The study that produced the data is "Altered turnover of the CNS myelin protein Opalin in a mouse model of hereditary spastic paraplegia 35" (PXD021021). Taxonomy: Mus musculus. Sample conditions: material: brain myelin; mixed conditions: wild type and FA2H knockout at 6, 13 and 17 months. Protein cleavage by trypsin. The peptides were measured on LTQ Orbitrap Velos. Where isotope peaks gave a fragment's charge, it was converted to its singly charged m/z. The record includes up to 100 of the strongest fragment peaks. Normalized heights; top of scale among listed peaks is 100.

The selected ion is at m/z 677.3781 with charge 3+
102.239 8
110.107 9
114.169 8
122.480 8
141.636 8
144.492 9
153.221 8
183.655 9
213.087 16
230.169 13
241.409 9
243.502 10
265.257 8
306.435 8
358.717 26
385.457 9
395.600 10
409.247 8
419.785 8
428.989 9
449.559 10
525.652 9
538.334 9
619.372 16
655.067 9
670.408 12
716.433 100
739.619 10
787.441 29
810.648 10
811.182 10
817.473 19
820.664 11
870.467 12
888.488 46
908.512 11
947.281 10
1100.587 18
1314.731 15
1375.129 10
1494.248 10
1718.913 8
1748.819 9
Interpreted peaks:
y3: 619.372
y4: 716.433
y4(2+): 358.717
y5: 817.473
y5(2+): 409.247
b5: 787.441
b6: 888.488
b8: 1100.587
b6-18: 870.467
int PD: 213.087
cleaved tag: 230.169
First choice: [TMT6plex]-ELDSITPDITPGWK[TMT6plex] (prob. 90%)
Calculated mass: 2029.1138 Da; Cleavages seen: 6 of 13; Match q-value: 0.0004; From protein: MICOS complex subunit Mic60 (Immt, Q8CAQ8); Protein positions: 371-384; Taxon: Mus musculus; Neutral mass: 2029.112 Da